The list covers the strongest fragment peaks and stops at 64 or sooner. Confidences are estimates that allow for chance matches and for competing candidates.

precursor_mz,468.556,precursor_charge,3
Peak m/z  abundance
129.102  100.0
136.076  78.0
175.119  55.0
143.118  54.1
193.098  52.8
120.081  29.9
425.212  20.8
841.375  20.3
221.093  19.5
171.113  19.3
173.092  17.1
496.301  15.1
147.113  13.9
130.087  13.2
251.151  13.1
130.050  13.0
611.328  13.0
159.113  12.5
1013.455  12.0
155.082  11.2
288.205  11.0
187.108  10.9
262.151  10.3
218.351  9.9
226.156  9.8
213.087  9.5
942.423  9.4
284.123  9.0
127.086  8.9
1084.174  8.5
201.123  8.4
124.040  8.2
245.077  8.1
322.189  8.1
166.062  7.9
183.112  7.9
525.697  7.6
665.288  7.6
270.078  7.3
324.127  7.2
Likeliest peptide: AVGYATDDDAHIR (very high, 99%)
Mods: none; Calculated monoisotopic mass: 1402.6477 Da; Cleavages seen: 8 of 12; Order not fixed by the main ion series: A1-V2, G3-Y4, A10-H11
Peak identities:
136.076	Y immonium
143.118	a2
171.113	b2
175.119	y1
288.205	y2
322.189	AHI internal
324.127	DAH internal
496.301	y4
611.328	y5
841.375	y7
942.423	y8
1013.455	y9

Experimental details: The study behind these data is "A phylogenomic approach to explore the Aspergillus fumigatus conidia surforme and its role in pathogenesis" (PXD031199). The protease here was trypsin. The instrument was Q Exactive HF.